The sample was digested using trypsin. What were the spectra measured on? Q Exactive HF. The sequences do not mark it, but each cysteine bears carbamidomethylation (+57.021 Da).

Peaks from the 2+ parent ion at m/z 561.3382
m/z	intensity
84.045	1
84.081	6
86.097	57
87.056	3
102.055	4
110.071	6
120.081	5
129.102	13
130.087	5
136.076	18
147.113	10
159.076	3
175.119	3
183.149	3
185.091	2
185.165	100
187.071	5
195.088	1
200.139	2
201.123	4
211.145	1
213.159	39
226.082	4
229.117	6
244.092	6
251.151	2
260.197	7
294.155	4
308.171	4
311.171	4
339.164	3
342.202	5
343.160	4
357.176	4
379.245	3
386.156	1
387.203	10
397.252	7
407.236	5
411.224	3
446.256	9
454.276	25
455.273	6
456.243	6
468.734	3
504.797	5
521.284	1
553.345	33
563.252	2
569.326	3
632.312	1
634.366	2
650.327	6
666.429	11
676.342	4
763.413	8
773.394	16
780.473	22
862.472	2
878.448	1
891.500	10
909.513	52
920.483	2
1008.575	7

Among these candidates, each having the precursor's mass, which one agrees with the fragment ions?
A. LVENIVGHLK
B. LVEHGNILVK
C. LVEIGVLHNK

A - LVENIVGHLK.

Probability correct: 0.99
Interpreted peaks: {"a2": 185.165, "immonium L/I": 86.097, "y8": 909.513, "b2": 213.159, "y5": 553.345, "y4": 454.276, "y7": 780.473, "y1-H2O": 129.102, "y6": 666.429, "y1": 147.113, "y8-H2O": 891.500, "y8-H2O++": 446.256, "y3": 397.252, "y2": 260.197, "y9": 1008.575, "immonium K-NH3": 84.081, "b4": 456.243, "internal VE": 229.117, "internal EN": 244.092, "immonium H": 110.071, "internal IVGH": 407.236, "b3": 342.202, "y1-NH3": 130.087, "y9++": 504.797, "internal GHL": 308.171, "internal VGH": 294.155, "internal ENI": 357.176, "internal VE-CO": 201.123, "internal VEN": 343.160, "immonium E": 102.055, "internal EN-H2O": 226.082, "b5": 569.326, "internal ENI-H2O": 339.164, "immonium N": 87.056, "y3-H2O": 379.245, "b8": 862.472, "internal HL": 251.151, "internal GH": 195.088, "immonium E-H2O": 84.045}